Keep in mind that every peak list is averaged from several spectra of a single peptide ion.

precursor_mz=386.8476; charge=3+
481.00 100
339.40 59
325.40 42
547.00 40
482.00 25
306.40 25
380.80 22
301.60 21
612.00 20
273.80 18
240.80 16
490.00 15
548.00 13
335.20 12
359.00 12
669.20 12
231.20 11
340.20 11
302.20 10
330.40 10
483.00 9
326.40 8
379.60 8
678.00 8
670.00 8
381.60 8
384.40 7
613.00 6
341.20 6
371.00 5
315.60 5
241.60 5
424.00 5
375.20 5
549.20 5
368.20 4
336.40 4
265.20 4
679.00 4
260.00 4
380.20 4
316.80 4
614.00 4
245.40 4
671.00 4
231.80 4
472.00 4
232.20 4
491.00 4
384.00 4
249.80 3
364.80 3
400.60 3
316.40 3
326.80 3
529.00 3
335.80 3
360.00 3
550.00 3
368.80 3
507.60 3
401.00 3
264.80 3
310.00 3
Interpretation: KTEMGMGNYK
Conf.: near certain
Modifications: none | Formula: C48H79N13O16S2 | Calculated mass: 1157.5209 Da | Bonds covered: 6 of 9
Peaks accounted for:
m/z 310.00: y2 +YK
m/z 424.00: y3 +N
m/z 481.00: y4 +G
m/z 612.00: y5 +M
m/z 306.40: y5^2
m/z 669.20: y6 +G
m/z 335.20: y6^2
m/z 359.00: b3 +KTE
m/z 490.00: b4 +M
m/z 547.00: b5 +G
m/z 273.80: b5^2
m/z 678.00: b6 +M
m/z 339.40: b6^2
m/z 472.00: b4-H2O
m/z 330.40: b6-H2O^2
m/z 380.80: precursor-H2O^3
m/z 360.00: b3 13C
m/z 482.00: y4 13C
m/z 491.00: b4 13C
m/z 548.00: b5 13C
m/z 613.00: y5 13C
m/z 679.00: b6 13C

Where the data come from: The material is from Danio rerio. Fragmentation by CID. Fragment m/z values are accurate only to about 0.5.